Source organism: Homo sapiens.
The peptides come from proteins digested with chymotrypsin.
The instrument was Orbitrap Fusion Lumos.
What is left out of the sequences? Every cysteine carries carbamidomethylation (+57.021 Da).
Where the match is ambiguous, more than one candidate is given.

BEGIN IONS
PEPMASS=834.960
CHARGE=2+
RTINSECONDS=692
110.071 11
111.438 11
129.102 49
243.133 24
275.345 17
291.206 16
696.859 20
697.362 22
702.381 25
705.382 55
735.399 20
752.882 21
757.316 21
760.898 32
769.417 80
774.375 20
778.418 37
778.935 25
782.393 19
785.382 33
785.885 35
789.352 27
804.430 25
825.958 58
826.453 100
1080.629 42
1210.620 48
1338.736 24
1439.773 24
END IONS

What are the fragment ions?
Imm-H (110.071), y2-NH3 (243.133), b13-NH3 2+ (696.859), b13-NH3 2+ M+1 (697.362), y7 (702.381), b13 2+ (705.382), b14-NH3 2+ (760.898), b14 2+ (769.417), p-H2O 2+ (825.958), p-NH3 2+ (826.453), b9 (1080.629), y11 (1210.620), y12 (1338.736), y13 (1439.773)

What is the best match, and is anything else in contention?
KTTKSQRHLGGSQQL (prob. 99%)

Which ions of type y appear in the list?
y7, y11, y12 and y13.